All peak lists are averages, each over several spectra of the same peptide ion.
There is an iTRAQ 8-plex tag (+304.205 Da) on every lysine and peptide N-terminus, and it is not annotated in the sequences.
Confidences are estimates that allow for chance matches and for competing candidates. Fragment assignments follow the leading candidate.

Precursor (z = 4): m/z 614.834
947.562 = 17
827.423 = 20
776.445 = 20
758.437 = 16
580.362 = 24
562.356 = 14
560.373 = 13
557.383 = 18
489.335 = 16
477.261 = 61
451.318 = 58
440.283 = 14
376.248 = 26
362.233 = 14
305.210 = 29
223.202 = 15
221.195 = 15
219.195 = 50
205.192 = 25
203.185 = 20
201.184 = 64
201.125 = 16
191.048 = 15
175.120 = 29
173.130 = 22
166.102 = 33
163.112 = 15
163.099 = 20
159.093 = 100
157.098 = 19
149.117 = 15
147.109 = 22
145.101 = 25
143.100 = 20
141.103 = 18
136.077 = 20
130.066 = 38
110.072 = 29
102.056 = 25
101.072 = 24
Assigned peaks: {"451.32": "y1 +K", "776.45": "y10(2+)", "362.23": "b1 +G", "477.26": "b2 +D", "562.36": "y2-NH3", "101.07": "imm Q", "102.06": "imm E", "159.09": "imm W", "305.21": "cleaved tag"}
Ranked matches:
1) GDWQNEVNVRDFIQK: 90%
Modifications: only the fixed ones; Chemical formula: C95[13C]14H170N30[15N]2O32; Calculated mass: 2455.3069 Da; Matched intensity: 33%; Cleavages seen: 4 of 14; Protein: Formate acetyltransferase 1 (pflB, P09373); Residues: 18-32; Stretches of unproven order: W3-N5, E6-Q14

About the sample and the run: Source species: Escherichia coli. The experiment used HCD for fragmentation.